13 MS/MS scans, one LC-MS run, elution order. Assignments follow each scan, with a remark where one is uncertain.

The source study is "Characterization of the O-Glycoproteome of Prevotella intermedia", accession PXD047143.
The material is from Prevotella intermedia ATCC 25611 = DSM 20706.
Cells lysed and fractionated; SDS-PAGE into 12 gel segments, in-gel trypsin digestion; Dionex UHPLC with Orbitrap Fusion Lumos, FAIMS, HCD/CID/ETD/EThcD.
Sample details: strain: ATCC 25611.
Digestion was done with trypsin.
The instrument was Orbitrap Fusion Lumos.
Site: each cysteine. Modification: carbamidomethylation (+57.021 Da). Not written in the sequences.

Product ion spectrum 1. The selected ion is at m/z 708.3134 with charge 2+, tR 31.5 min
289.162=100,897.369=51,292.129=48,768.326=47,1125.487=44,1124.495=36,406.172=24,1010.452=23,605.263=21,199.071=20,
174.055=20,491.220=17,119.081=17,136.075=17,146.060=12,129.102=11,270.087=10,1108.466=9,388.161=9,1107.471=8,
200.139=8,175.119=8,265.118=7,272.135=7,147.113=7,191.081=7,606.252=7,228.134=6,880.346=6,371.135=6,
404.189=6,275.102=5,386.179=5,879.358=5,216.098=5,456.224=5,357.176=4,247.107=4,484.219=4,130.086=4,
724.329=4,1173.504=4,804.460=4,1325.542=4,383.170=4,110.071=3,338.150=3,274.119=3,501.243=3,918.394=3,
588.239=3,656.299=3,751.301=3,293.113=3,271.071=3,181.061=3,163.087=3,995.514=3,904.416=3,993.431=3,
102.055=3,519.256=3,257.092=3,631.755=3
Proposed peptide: TW[Trp->Kynurenin]NLEYNSDNR
P(correct): 0.90
Other contenders: none in contention
Bond coverage: 9 of 10
Identified fragments:
289.162=100 = y2,897.369=51 = y7,292.129=48 = b2,768.326=47 = y6,1125.487=44 = unassigned,1124.495=36 = y9,406.172=24 = b3,1010.452=23 = y8,605.263=21 = y5,199.071=20 = unassigned,
174.055=20 = unassigned,491.220=17 = y4,119.081=17 = unassigned,136.075=17 = immonium Y,146.060=12 = unassigned,129.102=11 = unassigned,270.087=10 = unassigned,1108.466=9 = y9-NH3 13C,388.161=9 = b3-H2O,1107.471=8 = y9-NH3,
200.139=8 = int(NL-CO),175.119=8 = y1,265.118=7 = int(EY-CO),272.135=7 = y2-NH3,147.113=7 = unassigned,191.081=7 = unassigned,606.252=7 = unassigned,228.134=6 = int(NL),880.346=6 = y7-NH3,371.135=6 = unassigned,
404.189=6 = y3,275.102=5 = int(EY-H2O),386.179=5 = y3-H2O,879.358=5 = y7-H2O,216.098=5 = unassigned,456.224=5 = unassigned,357.176=4 = int(NLE),247.107=4 = unassigned,484.219=4 = unassigned,130.086=4 = unassigned,
724.329=4 = unassigned,1173.504=4 = unassigned,804.460=4 = unassigned,1325.542=4 = unassigned,383.170=4 = unassigned,110.071=3 = unassigned,338.150=3 = unassigned,274.119=3 = b2-H2O,501.243=3 = b4-H2O,918.394=3 = unassigned,
588.239=3 = y5-NH3,656.299=3 = unassigned,751.301=3 = y6-NH3,293.113=3 = int(EY),271.071=3 = unassigned,181.061=3 = unassigned,163.087=3 = unassigned,995.514=3 = unassigned,904.416=3 = unassigned,993.431=3 = y8-NH3,
102.055=3 = immonium E,519.256=3 = b4,257.092=3 = unassigned,631.755=3 = unassigned

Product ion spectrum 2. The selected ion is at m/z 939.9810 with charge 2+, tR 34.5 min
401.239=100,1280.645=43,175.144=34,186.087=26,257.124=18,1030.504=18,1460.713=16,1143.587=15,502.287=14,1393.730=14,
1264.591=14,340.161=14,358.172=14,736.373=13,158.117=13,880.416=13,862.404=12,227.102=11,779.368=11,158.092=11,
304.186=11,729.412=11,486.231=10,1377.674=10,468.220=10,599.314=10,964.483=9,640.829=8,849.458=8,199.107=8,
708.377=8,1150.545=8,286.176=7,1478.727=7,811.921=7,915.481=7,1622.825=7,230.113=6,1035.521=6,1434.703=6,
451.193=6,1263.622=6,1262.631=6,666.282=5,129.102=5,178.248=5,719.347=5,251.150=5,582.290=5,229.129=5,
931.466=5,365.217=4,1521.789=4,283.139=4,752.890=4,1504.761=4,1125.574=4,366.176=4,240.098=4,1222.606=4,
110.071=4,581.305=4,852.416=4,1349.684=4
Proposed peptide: none found

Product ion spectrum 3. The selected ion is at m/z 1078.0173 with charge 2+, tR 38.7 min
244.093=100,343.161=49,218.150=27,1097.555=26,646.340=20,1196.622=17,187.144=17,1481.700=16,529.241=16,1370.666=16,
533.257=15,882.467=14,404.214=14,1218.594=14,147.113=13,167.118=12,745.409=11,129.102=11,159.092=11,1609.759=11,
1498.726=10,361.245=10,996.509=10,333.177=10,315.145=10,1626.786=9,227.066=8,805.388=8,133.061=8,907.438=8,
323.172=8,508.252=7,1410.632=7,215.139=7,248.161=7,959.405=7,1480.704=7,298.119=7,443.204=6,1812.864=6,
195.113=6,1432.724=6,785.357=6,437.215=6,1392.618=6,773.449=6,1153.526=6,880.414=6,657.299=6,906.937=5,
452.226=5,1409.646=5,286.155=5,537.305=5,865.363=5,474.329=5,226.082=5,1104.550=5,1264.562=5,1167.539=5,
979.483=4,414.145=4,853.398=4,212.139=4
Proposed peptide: unidentified

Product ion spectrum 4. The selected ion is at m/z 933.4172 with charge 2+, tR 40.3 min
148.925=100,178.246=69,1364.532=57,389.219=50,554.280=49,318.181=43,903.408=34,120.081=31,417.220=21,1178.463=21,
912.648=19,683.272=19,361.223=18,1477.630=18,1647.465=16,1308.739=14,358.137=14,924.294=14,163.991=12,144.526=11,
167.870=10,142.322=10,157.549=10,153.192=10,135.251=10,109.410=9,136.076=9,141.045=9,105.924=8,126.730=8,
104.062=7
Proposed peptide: GLFAIGECN[Deamidated]FSDHGANR
P(correct): 0.90
Other contenders: none in contention
Bond coverage: 7 of 16
Identified fragments:
148.925=100 = unassigned,178.246=69 = unassigned,1364.532=57 = y12,389.219=50 = b4,554.280=49 = y5,318.181=43 = b3,903.408=34 = y8,120.081=31 = immonium F,417.220=21 = y4,1178.463=21 = y10,
912.648=19 = unassigned,683.272=19 = unassigned,361.223=18 = a4,1477.630=18 = unassigned,1647.465=16 = unassigned,1308.739=14 = unassigned,358.137=14 = unassigned,924.294=14 = unassigned,163.991=12 = unassigned,144.526=11 = unassigned,
167.870=10 = unassigned,142.322=10 = unassigned,157.549=10 = unassigned,153.192=10 = unassigned,135.251=10 = unassigned,109.410=9 = unassigned,136.076=9 = unassigned,141.045=9 = unassigned,105.924=8 = unassigned,126.730=8 = unassigned,
104.062=7 = unassigned

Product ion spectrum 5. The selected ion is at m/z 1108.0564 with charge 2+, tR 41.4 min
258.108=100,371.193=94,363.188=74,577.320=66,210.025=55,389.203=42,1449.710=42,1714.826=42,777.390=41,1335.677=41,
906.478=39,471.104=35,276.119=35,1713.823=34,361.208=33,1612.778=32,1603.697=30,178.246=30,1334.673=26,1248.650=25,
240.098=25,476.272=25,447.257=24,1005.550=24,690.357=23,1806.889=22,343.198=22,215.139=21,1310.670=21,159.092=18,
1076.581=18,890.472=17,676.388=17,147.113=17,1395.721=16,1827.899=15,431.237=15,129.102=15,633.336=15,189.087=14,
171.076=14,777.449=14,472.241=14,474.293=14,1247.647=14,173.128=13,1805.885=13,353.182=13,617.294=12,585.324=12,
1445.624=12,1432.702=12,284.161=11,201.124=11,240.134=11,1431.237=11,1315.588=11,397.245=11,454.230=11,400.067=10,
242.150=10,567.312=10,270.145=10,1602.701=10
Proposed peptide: TSSIITYN[Deamidated]SGNAVETVTISEK
P(correct): 0.50
Other contenders: TSSIITYNSGN[Deamidated]AVETVTISEK [0.45]
Identified fragments for the leading candidate:
258.108=100 = b3-H2O,371.193=94 = b4-H2O,363.188=74 = y3,577.320=66 = y5,210.025=55 = unassigned,389.203=42 = b4,1449.710=42 = y14,1714.826=42 = y16 13C,777.390=41 = unassigned,1335.677=41 = y13 13C,
906.478=39 = y8,471.104=35 = unassigned,276.119=35 = b3,1713.823=34 = y16,361.208=33 = a4,1612.778=32 = y15,1603.697=30 = unassigned,178.246=30 = unassigned,1334.673=26 = y13,1248.650=25 = unassigned,
240.098=25 = unassigned,476.272=25 = y4,447.257=24 = unassigned,1005.550=24 = y9,690.357=23 = unassigned,1806.889=22 = unassigned,343.198=22 = unassigned,215.139=21 = int(IT),1310.670=21 = unassigned,159.092=18 = unassigned,
1076.581=18 = y10,890.472=17 = unassigned,676.388=17 = y6,147.113=17 = y1,1395.721=16 = unassigned,1827.899=15 = unassigned,431.237=15 = unassigned,129.102=15 = y1-H2O,633.336=15 = unassigned,189.087=14 = b2,
171.076=14 = b2-H2O,777.449=14 = unassigned,472.241=14 = unassigned,474.293=14 = unassigned,1247.647=14 = y12,173.128=13 = int(SI-CO),1805.885=13 = unassigned,353.182=13 = unassigned,617.294=12 = unassigned,585.324=12 = b6-H2O,
1445.624=12 = unassigned,1432.702=12 = unassigned,284.161=11 = unassigned,201.124=11 = int(SI),240.134=11 = unassigned,1431.237=11 = unassigned,1315.588=11 = unassigned,397.245=11 = unassigned,454.230=11 = unassigned,400.067=10 = unassigned,
242.150=10 = unassigned,567.312=10 = unassigned,270.145=10 = unassigned,1602.701=10 = unassigned

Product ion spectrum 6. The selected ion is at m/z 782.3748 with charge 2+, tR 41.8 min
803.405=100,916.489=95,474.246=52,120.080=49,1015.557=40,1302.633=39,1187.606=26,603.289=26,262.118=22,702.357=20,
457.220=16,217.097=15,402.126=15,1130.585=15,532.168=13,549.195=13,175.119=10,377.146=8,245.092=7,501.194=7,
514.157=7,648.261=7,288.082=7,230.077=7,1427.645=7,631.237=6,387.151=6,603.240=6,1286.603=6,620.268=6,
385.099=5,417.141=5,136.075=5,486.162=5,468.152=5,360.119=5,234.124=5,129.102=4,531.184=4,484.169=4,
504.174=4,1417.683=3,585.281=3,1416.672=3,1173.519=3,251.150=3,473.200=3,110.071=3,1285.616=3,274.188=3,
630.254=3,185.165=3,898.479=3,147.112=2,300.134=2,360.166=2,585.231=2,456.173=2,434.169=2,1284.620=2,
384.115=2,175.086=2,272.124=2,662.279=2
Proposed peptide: FNDGDVITVEPW[Oxidation]R
P(correct): 0.75
Other contenders: none in contention
Identified fragments:
803.405=100 = y6,916.489=95 = y7,474.246=52 = y3,120.080=49 = immonium F,1015.557=40 = y8,1302.633=39 = y11,1187.606=26 = y10,603.289=26 = y4,262.118=22 = b2,702.357=20 = y5,
457.220=16 = y3-NH3,217.097=15 = unassigned,402.126=15 = int(NDGD),1130.585=15 = y9,532.168=13 = b5-NH3,549.195=13 = b5,175.119=10 = y1,377.146=8 = b3,245.092=7 = b2-NH3,501.194=7 = unassigned,
514.157=7 = unassigned,648.261=7 = b6,288.082=7 = int(DGD),230.077=7 = int(ND),1427.645=7 = unassigned,631.237=6 = b6-NH3,387.151=6 = int(DGDV),603.240=6 = unassigned,1286.603=6 = unassigned,620.268=6 = a6,
385.099=5 = unassigned,417.141=5 = b4-NH3,136.075=5 = unassigned,486.162=5 = unassigned,468.152=5 = unassigned,360.119=5 = b3-NH3,234.124=5 = a2,129.102=4 = unassigned,531.184=4 = b5-H2O,484.169=4 = unassigned,
504.174=4 = unassigned,1417.683=3 = y12 13C,585.281=3 = y4-H2O,1416.672=3 = y12,1173.519=3 = unassigned,251.150=3 = unassigned,473.200=3 = unassigned,110.071=3 = unassigned,1285.616=3 = y11-NH3,274.188=3 = unassigned,
630.254=3 = b6-H2O,185.165=3 = unassigned,898.479=3 = y7-H2O,147.112=2 = unassigned,300.134=2 = int(PW[Oxidation]),360.166=2 = y2-NH3,585.231=2 = unassigned,456.173=2 = unassigned,434.169=2 = b4,1284.620=2 = y11-H2O,
384.115=2 = unassigned,175.086=2 = unassigned,272.124=2 = int(GDV),662.279=2 = unassigned

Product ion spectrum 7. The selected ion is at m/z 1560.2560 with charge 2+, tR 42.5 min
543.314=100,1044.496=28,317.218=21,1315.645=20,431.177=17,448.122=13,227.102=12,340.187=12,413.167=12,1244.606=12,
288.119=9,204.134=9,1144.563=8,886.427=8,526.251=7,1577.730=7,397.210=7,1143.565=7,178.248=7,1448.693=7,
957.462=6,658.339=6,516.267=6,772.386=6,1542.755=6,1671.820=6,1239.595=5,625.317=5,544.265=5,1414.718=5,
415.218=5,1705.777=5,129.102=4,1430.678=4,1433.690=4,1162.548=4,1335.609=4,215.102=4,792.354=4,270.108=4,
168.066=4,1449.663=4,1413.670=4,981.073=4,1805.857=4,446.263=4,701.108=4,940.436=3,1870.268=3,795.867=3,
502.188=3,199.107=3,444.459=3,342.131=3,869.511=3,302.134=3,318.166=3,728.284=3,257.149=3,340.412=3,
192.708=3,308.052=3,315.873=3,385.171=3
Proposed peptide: ESAE[Methyl]IVGDNYDKIEQVATVSANNDPEIGK
P(correct): 0.85
Other contenders: E[Methyl]SAEIVGDNYDKIEQVATVSANNDPEIGK [0.05]
Bond coverage: 19 of 28
Identified fragments for the leading candidate:
543.314=100 = y5,1044.496=28 = y10,317.218=21 = y3,1315.645=20 = y13,431.177=17 = b4,448.122=13 = unassigned,227.102=12 = int(PE),340.187=12 = int(PEI),413.167=12 = b4-H2O,1244.606=12 = y12,
288.119=9 = b3,204.134=9 = y2,1144.563=8 = y21-NH3^2,886.427=8 = y8,526.251=7 = b5-H2O,1577.730=7 = b14,397.210=7 = int(PEIG),1143.565=7 = y11,178.248=7 = unassigned,1448.693=7 = b13,
957.462=6 = y9,658.339=6 = y6,516.267=6 = a5,772.386=6 = y7,1542.755=6 = unassigned,1671.820=6 = y16,1239.595=5 = unassigned,625.317=5 = b6-H2O,544.265=5 = b5,1414.718=5 = y14,
415.218=5 = int(SAE[Methyl]I),1705.777=5 = b15,129.102=4 = y1-H2O,1430.678=4 = b13-H2O,1433.690=4 = unassigned,1162.548=4 = unassigned,1335.609=4 = b12,215.102=4 = int(AE[Methyl]),792.354=4 = unassigned,270.108=4 = b3-H2O,
168.066=4 = unassigned,1449.663=4 = unassigned,1413.670=4 = unassigned,981.073=4 = unassigned,1805.857=4 = unassigned,446.263=4 = y4,701.108=4 = unassigned,940.436=3 = y9-NH3,1870.268=3 = unassigned,795.867=3 = unassigned,
502.188=3 = unassigned,199.107=3 = int(PE-CO),444.459=3 = unassigned,342.131=3 = int(DPE),869.511=3 = unassigned,302.134=3 = int(SAE[Methyl]),318.166=3 = unassigned,728.284=3 = unassigned,257.149=3 = int(E[Methyl]I),340.412=3 = unassigned,
192.708=3 = unassigned,308.052=3 = unassigned,315.873=3 = unassigned,385.171=3 = unassigned

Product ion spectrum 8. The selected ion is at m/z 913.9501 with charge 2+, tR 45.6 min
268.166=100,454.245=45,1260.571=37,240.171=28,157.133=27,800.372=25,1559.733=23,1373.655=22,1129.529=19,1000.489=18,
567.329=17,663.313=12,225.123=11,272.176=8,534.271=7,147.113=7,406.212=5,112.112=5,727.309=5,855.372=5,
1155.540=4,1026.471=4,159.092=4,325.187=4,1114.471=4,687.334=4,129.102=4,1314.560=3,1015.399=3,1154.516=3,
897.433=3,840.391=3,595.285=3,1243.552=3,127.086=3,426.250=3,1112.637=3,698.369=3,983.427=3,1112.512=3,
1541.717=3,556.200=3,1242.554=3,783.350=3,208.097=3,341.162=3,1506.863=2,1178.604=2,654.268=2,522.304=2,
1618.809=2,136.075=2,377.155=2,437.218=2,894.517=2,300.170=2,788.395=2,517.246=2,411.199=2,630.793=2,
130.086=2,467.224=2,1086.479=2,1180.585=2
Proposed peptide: [Delta:H(2)C(2)]-LQWIMESIHEQCVK
P(correct): 0.85
Other contenders: none in contention
Bond coverage: 10 of 13
Identified fragments:
268.166=100 = b2,454.245=45 = b3,1260.571=37 = y10,240.171=28 = a2,157.133=27 = unassigned,800.372=25 = y6,1559.733=23 = y12,1373.655=22 = y11,1129.529=19 = y9,1000.489=18 = y8,
567.329=17 = b4,663.313=12 = y5,225.123=11 = unassigned,272.176=8 = int(WI-CO),534.271=7 = y4,147.113=7 = y1,406.212=5 = y3,112.112=5 = a1,727.309=5 = unassigned,855.372=5 = unassigned,
1155.540=4 = unassigned,1026.471=4 = unassigned,159.092=4 = immonium W,325.187=4 = unassigned,1114.471=4 = unassigned,687.334=4 = y11^2,129.102=4 = y1-H2O,1314.560=3 = unassigned,1015.399=3 = unassigned,1154.516=3 = unassigned,
897.433=3 = unassigned,840.391=3 = unassigned,595.285=3 = unassigned,1243.552=3 = y10-NH3,127.086=3 = unassigned,426.250=3 = a3,1112.637=3 = unassigned,698.369=3 = b5,983.427=3 = unassigned,1112.512=3 = y9-NH3,
1541.717=3 = y12-H2O,556.200=3 = unassigned,1242.554=3 = y10-H2O,783.350=3 = y6-NH3,208.097=3 = unassigned,341.162=3 = unassigned,1506.863=2 = unassigned,1178.604=2 = unassigned,654.268=2 = unassigned,522.304=2 = unassigned,
1618.809=2 = unassigned,136.075=2 = unassigned,377.155=2 = unassigned,437.218=2 = b3-NH3,894.517=2 = unassigned,300.170=2 = int(WI),788.395=2 = unassigned,517.246=2 = y4-NH3,411.199=2 = unassigned,630.793=2 = y10^2,
130.086=2 = y1-NH3,467.224=2 = int(ESIH),1086.479=2 = unassigned,1180.585=2 = unassigned

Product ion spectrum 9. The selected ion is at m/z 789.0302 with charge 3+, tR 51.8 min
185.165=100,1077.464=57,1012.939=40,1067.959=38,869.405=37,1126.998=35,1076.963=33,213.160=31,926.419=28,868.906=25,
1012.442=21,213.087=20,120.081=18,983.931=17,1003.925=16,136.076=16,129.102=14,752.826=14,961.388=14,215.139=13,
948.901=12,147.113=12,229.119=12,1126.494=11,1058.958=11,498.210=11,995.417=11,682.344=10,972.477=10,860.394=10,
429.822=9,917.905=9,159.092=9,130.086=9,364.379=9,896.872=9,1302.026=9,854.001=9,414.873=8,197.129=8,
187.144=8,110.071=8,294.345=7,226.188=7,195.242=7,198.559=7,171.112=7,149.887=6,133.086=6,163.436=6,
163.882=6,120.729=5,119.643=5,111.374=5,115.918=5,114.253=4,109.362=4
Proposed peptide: IVEGDDGCLYIYNPLSGLNSK, carrying a potassium ion in place of a proton (+37.956 Da) at an undetermined site
P(correct): 0.35
Other contenders: none in contention
Identified fragments:
185.165=100 = a2,1077.464=57 = y19^2 13C,1012.939=40 = y18^2 13C,1067.959=38 = y19-H2O^2,869.405=37 = unassigned,1126.998=35 = unassigned,1076.963=33 = y19^2,213.160=31 = b2,926.419=28 = y16^2,868.906=25 = unassigned,
1012.442=21 = y18^2,213.087=20 = unassigned,120.081=18 = unassigned,983.931=17 = y17^2,1003.925=16 = y18-NH3^2,136.076=16 = immonium Y,129.102=14 = y1-H2O,752.826=14 = unassigned,961.388=14 = unassigned,215.139=13 = unassigned,
948.901=12 = unassigned,147.113=12 = y1,229.119=12 = unassigned,1126.494=11 = y20^2,1058.958=11 = unassigned,498.210=11 = unassigned,995.417=11 = unassigned,682.344=10 = unassigned,972.477=10 = unassigned,860.394=10 = unassigned,
429.822=9 = unassigned,917.905=9 = y16-NH3^2,159.092=9 = unassigned,130.086=9 = y1-NH3,364.379=9 = unassigned,896.872=9 = unassigned,1302.026=9 = unassigned,854.001=9 = unassigned,414.873=8 = unassigned,197.129=8 = unassigned,
187.144=8 = unassigned,110.071=8 = unassigned,294.345=7 = unassigned,226.188=7 = unassigned,195.242=7 = unassigned,198.559=7 = unassigned,171.112=7 = unassigned,149.887=6 = unassigned,133.086=6 = unassigned,163.436=6 = unassigned,
163.882=6 = unassigned,120.729=5 = unassigned,119.643=5 = unassigned,111.374=5 = unassigned,115.918=5 = unassigned,114.253=4 = unassigned,109.362=4 = unassigned

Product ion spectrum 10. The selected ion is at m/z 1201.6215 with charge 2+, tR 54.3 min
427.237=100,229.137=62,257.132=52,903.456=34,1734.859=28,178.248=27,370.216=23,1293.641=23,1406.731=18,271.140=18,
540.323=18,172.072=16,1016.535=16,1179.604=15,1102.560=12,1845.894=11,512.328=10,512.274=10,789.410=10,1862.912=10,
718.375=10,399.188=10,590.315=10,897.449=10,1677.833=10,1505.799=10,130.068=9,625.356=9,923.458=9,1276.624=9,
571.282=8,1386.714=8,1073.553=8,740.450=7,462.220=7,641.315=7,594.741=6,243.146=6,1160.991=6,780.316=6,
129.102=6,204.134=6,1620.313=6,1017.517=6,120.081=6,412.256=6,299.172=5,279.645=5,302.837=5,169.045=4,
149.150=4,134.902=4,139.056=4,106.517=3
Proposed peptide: [Delta:H(2)C(2)]-VMLGIQGGDVLNYINAQKEEGK
P(correct): 0.90
Other contenders: none in contention
Bond coverage: 17 of 21
Identified fragments:
427.237=100 = b4,229.137=62 = a2,257.132=52 = b2,903.456=34 = y8,1734.859=28 = y16,178.248=27 = unassigned,370.216=23 = b3,1293.641=23 = y11,1406.731=18 = y12,271.140=18 = unassigned,
540.323=18 = b5,172.072=16 = unassigned,1016.535=16 = y9,1179.604=15 = y10,1102.560=12 = unassigned,1845.894=11 = y17-NH3,512.328=10 = a5,512.274=10 = unassigned,789.410=10 = y7,1862.912=10 = y17,
718.375=10 = y6,399.188=10 = unassigned,590.315=10 = y5,897.449=10 = b9,1677.833=10 = y15,1505.799=10 = y13,130.068=9 = unassigned,625.356=9 = unassigned,923.458=9 = y17-NH3^2,1276.624=9 = y11-NH3,
571.282=8 = unassigned,1386.714=8 = b13,1073.553=8 = y20^2,740.450=7 = unassigned,462.220=7 = y4,641.315=7 = unassigned,594.741=6 = unassigned,243.146=6 = unassigned,1160.991=6 = unassigned,780.316=6 = unassigned,
129.102=6 = y1-H2O,204.134=6 = y2,1620.313=6 = unassigned,1017.517=6 = unassigned,120.081=6 = unassigned,412.256=6 = int(LGIQ),299.172=5 = int(GIQ),279.645=5 = unassigned,302.837=5 = unassigned,169.045=4 = unassigned,
149.150=4 = unassigned,134.902=4 = unassigned,139.056=4 = unassigned,106.517=3 = unassigned

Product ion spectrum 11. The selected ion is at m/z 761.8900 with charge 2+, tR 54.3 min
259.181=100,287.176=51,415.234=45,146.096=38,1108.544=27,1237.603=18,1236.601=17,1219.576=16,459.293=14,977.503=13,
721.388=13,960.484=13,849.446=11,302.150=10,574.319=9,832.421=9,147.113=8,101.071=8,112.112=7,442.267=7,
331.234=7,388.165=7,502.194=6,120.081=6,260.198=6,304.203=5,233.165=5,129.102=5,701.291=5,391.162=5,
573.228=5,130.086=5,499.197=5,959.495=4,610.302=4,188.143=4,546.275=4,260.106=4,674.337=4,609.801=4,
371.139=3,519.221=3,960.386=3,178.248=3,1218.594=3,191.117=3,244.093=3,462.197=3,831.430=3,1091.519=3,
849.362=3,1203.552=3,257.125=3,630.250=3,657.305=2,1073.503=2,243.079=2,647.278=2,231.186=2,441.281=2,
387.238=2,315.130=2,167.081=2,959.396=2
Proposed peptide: [Delta:H(2)C(2)]-LFQMQQFDQALK
P(correct): 0.80
Other contenders: none in contention
Identified fragments:
259.181=100 = a2,287.176=51 = b2,415.234=45 = b3,146.096=38 = unassigned,1108.544=27 = y9,1237.603=18 = y10 13C,1236.601=17 = y10,1219.576=16 = y10-NH3,459.293=14 = y4,977.503=13 = y8,
721.388=13 = y6,960.484=13 = y8-NH3,849.446=11 = y7,302.150=10 = unassigned,574.319=9 = y5,832.421=9 = y7-NH3,147.113=8 = y1,101.071=8 = immonium Q,112.112=7 = a1,442.267=7 = y4-NH3,
331.234=7 = y3,388.165=7 = int(QMQ),502.194=6 = unassigned,120.081=6 = immonium F,260.198=6 = y2,304.203=5 = unassigned,233.165=5 = unassigned,129.102=5 = y1-H2O,701.291=5 = unassigned,391.162=5 = int(QFD),
573.228=5 = unassigned,130.086=5 = y1-NH3,499.197=5 = unassigned,959.495=4 = y8-H2O,610.302=4 = y10-H2O^2 13C,188.143=4 = unassigned,546.275=4 = b4,260.106=4 = int(QM),674.337=4 = b5,609.801=4 = y10-H2O^2,
371.139=3 = unassigned,519.221=3 = int(QQFD),960.386=3 = unassigned,178.248=3 = unassigned,1218.594=3 = y10-H2O,191.117=3 = unassigned,244.093=3 = int(DQ),462.197=3 = int(FDQA),831.430=3 = y7-H2O,1091.519=3 = y9-NH3,
849.362=3 = unassigned,1203.552=3 = unassigned,257.125=3 = int(QQ),630.250=3 = unassigned,657.305=2 = b5-NH3,1073.503=2 = unassigned,243.079=2 = unassigned,647.278=2 = unassigned,231.186=2 = unassigned,441.281=2 = y4-H2O,
387.238=2 = a3,315.130=2 = int(DQA),167.081=2 = unassigned,959.396=2 = unassigned

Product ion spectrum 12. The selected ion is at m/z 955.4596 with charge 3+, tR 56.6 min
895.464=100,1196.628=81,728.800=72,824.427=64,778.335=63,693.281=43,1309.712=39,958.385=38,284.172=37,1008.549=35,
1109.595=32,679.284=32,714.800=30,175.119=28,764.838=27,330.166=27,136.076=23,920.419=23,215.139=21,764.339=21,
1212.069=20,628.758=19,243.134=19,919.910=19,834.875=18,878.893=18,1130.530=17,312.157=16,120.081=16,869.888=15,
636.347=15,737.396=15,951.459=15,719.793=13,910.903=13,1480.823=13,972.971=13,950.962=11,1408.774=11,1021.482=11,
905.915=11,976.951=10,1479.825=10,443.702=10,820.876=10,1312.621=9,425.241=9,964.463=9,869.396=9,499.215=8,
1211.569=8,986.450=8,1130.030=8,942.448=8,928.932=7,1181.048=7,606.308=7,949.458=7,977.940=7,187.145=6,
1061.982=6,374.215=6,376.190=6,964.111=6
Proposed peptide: LESIYAQDPSNEAVLSTLASTYNALR and a calcium ion in place of two protons (+37.947 Da), position not fixed by the fragments
P(correct): 0.90
Other contenders: none in contention
Identified fragments:
895.464=100 = y8,1196.628=81 = y11,728.800=72 = unassigned,824.427=64 = y7,778.335=63 = unassigned,693.281=43 = unassigned,1309.712=39 = y12,958.385=38 = unassigned,284.172=37 = unassigned,1008.549=35 = y9,
1109.595=32 = y10,679.284=32 = unassigned,714.800=30 = unassigned,175.119=28 = y1,764.838=27 = unassigned,330.166=27 = b3,136.076=23 = immonium Y,920.419=23 = unassigned,215.139=21 = a2,764.339=21 = unassigned,
1212.069=20 = y22^2 13C,628.758=19 = unassigned,243.134=19 = b2,919.910=19 = unassigned,834.875=18 = unassigned,878.893=18 = unassigned,1130.530=17 = y21^2 13C,312.157=16 = b3-H2O,120.081=16 = unassigned,869.888=15 = unassigned,
636.347=15 = y5,737.396=15 = y6,951.459=15 = unassigned,719.793=13 = unassigned,910.903=13 = unassigned,1480.823=13 = y14 13C,972.971=13 = y18^2,950.962=11 = unassigned,1408.774=11 = y13,1021.482=11 = y19-H2O^2,
905.915=11 = unassigned,976.951=10 = unassigned,1479.825=10 = y14,443.702=10 = unassigned,820.876=10 = unassigned,1312.621=9 = unassigned,425.241=9 = b4-H2O,964.463=9 = y18-NH3^2,869.396=9 = unassigned,499.215=8 = unassigned,
1211.569=8 = y22^2,986.450=8 = unassigned,1130.030=8 = y21^2,942.448=8 = unassigned,928.932=7 = unassigned,1181.048=7 = unassigned,606.308=7 = b5,949.458=7 = precursor-H2O^3,977.940=7 = unassigned,187.145=6 = unassigned,
1061.982=6 = unassigned,374.215=6 = unassigned,376.190=6 = unassigned,964.111=6 = unassigned

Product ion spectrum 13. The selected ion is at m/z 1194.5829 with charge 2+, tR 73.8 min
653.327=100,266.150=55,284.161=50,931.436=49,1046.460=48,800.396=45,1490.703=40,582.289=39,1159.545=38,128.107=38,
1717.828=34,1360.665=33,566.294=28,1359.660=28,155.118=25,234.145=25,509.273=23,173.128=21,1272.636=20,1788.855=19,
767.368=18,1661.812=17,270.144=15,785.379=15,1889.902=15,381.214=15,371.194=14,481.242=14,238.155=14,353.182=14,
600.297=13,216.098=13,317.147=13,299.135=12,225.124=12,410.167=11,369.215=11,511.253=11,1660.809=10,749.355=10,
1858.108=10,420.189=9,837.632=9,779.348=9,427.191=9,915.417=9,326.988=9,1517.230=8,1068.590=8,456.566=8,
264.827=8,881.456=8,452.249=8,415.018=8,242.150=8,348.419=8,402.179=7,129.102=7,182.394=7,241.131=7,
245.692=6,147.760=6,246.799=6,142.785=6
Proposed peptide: [Acetyl]-LQSQTAGGLMSLLDMFSGGAFSK
P(correct): 0.85
Other contenders: none in contention
Bond coverage: 20 of 22
Identified fragments:
653.327=100 = y7,266.150=55 = b2-H2O,284.161=50 = b2,931.436=49 = y9,1046.460=48 = y10,800.396=45 = y8,1490.703=40 = y14,582.289=39 = b5-H2O,1159.545=38 = y11,128.107=38 = a1,
1717.828=34 = y17,1360.665=33 = y13 13C,566.294=28 = y6,1359.660=28 = y13,155.118=25 = unassigned,234.145=25 = y2,509.273=23 = y5,173.128=21 = unassigned,1272.636=20 = y12,1788.855=19 = y18,
767.368=18 = b8-H2O,1661.812=17 = y16 13C,270.144=15 = unassigned,785.379=15 = b8,1889.902=15 = y19,381.214=15 = y3,371.194=14 = b3,481.242=14 = b4-H2O,238.155=14 = unassigned,353.182=14 = b3-H2O,
600.297=13 = b5,216.098=13 = int(QS),317.147=13 = int(SQT),299.135=12 = int(SQT-H2O),225.124=12 = unassigned,410.167=11 = unassigned,369.215=11 = unassigned,511.253=11 = unassigned,1660.809=10 = y16,749.355=10 = unassigned,
1858.108=10 = unassigned,420.189=9 = unassigned,837.632=9 = unassigned,779.348=9 = unassigned,427.191=9 = unassigned,915.417=9 = unassigned,326.988=9 = unassigned,1517.230=8 = unassigned,1068.590=8 = unassigned,456.566=8 = unassigned,
264.827=8 = unassigned,881.456=8 = unassigned,452.249=8 = y4,415.018=8 = unassigned,242.150=8 = unassigned,348.419=8 = unassigned,402.179=7 = unassigned,129.102=7 = y1-H2O,182.394=7 = unassigned,241.131=7 = unassigned,
245.692=6 = unassigned,147.760=6 = unassigned,246.799=6 = unassigned,142.785=6 = unassigned